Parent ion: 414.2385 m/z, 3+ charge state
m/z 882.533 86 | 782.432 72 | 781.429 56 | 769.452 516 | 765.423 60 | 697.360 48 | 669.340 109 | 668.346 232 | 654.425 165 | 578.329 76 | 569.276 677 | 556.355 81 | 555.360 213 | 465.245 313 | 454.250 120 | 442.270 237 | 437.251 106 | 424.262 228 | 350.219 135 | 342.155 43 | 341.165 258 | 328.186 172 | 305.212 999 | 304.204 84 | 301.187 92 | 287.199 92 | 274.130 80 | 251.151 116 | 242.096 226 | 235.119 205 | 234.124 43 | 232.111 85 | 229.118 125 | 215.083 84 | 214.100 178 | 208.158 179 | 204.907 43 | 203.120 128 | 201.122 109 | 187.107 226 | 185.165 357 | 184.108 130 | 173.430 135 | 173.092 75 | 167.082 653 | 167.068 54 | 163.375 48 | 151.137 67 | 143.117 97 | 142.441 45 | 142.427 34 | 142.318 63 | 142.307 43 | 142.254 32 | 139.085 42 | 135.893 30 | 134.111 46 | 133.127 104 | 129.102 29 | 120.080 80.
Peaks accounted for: 133.127 -> y(1)-H2O | 134.111 -> y(1)-NH3 | 151.137 -> y(1) | 201.122 -> internal ID-CO | 208.158 -> y(2) | 229.118 -> internal ID | 232.111 -> a(2) | 235.119 -> internal HP | 242.096 -> b(2)-H2O | 251.151 -> internal LH | 287.199 -> y(3)-H2O | 305.212 -> y(3) | 328.186 -> internal VID | 341.165 -> b(3)-H2O | 350.219 -> internal VLH | 424.262 -> y(4)-H2O | 442.270 -> y(4) | 454.250 -> b(4)-H2O | 465.245 -> internal DVLH | 555.360 -> y(5) | 569.276 -> b(5)-H2O | 654.425 -> y(6) | 668.346 -> b(6)-H2O | 769.452 -> y(7) | 781.429 -> b(7)-H2O | 882.533 -> y(8)
Likeliest peptide: QMVIDVLHPGK[Label:2H(4)]
Reliability: near certain, 99%
PTMs: a SILAC label on K11
Calculated monoisotopic mass: 1239.6947 Da
Error: -0.9 ppm
Share of listed intensity explained: 62%
Backbone bonds with an ion: 8 of 10
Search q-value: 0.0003
Protein: Small ribosomal subunit protein eS24 (RPS24, P62847)
Location: 22-32
Observed mass: 1239.694 Da
Order not fixed by the main ion series: Q1-V3

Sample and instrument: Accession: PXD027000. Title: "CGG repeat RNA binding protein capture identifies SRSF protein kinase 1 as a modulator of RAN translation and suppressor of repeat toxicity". Sample: Homo sapiens. Conditions of this sample: strain: HEK293T; material: cells; extract: FLAG pull-down of PP7-tagged RNA. Digestion protease: trypsin. Acquired on Orbitrap Fusion with HCD.